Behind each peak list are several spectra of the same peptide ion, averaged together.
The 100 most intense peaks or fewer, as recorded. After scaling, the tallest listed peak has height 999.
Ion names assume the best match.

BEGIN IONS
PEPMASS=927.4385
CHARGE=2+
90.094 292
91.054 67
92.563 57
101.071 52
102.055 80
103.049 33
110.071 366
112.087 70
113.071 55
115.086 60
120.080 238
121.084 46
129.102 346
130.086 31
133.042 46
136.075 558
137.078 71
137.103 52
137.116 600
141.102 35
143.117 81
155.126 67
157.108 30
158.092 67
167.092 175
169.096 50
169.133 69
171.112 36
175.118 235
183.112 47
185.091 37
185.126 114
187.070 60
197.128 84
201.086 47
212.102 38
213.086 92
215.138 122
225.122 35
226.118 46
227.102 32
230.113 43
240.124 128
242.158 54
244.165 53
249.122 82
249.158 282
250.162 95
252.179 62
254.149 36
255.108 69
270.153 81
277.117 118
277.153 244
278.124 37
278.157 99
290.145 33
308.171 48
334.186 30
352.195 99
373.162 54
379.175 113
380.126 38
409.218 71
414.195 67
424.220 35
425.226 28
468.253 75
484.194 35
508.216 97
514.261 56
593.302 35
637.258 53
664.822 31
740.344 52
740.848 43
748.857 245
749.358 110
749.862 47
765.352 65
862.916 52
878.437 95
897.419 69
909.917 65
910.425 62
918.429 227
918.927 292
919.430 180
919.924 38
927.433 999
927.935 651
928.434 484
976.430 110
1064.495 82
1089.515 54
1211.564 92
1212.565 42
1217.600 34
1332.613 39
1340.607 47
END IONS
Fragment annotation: y1 at 175.118, y2 at 278.124, y3 at 379.175, y4 at 508.216, y5 at 637.258, y6 at 765.352, y7 at 878.437, y9 at 1064.495, y10 at 1211.564, y11 at 1340.607, y12++ at 748.857, y14++ at 862.916, b4 at 514.261, b8 at 976.430, b9 at 1089.515, b10 at 1217.600, y1-H2O at 157.108, y1-NH3 at 158.092, y12-NH3++ at 740.344, b2-H2O at 225.122, b11-H2O++ at 664.822, a1 at 102.055, a2 at 215.138, prec-H2O++ at 918.429, prec-NH3++ at 918.927, prec++ at 927.433, imm. R-NH3 at 112.087, imm. F at 120.080, imm. F isotope at 121.084, y12-NH3++ isotope at 740.848, y12++ isotope at 749.358, y12++ 2nd isotope at 749.862, prec-NH3++ isotope at 919.430, prec-NH3++ 2nd isotope at 919.924, prec++ isotope at 927.935, prec++ 2nd isotope at 928.434, y10 isotope at 1212.565
Ranking: {"ELDREFGELKEETCR": 0.99}
Mods: none | Matched intensity: 47% | Bonds covered: 12 of 14 | From protein: UPF0304 protein YfbU (yfbU, P0A8W8) | Residues: 46-60 | Taxon: Escherichia coli | Residues the ladder does not order: L2-D3, G7-E8

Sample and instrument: The biological source of the sample is Escherichia coli. Dissociation method: HCD.